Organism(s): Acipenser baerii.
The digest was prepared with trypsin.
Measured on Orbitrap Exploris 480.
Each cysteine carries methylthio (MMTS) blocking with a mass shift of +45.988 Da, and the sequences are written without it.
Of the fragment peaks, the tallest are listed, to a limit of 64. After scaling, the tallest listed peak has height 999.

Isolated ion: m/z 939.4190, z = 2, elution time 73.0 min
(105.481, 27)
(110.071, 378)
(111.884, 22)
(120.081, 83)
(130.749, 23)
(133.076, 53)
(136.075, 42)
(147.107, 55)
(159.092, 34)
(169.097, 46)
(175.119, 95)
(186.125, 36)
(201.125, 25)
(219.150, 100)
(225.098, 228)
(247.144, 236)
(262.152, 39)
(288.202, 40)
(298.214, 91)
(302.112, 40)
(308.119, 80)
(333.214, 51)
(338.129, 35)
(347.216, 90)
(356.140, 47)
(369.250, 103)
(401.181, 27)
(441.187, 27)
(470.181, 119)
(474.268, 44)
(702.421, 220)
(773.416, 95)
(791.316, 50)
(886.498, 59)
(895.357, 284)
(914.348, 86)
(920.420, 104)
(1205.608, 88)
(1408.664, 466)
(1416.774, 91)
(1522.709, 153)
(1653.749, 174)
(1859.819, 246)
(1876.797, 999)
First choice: HSMNPFCEIAVEEAVR, probable, 90%
Mass error: -1.9 ppm | Bond coverage: 7 of 15
Identified fragments: 110.071 is imm H, 120.081 is imm F, 175.119 is y1, 225.098 is b2, 338.129 is b3-H2O, 356.140 is b3, 470.181 is b4, 474.268 is y4, 773.416 is y7, 886.498 is y8, 1408.664 is y12, 1522.709 is y13, 1653.749 is y14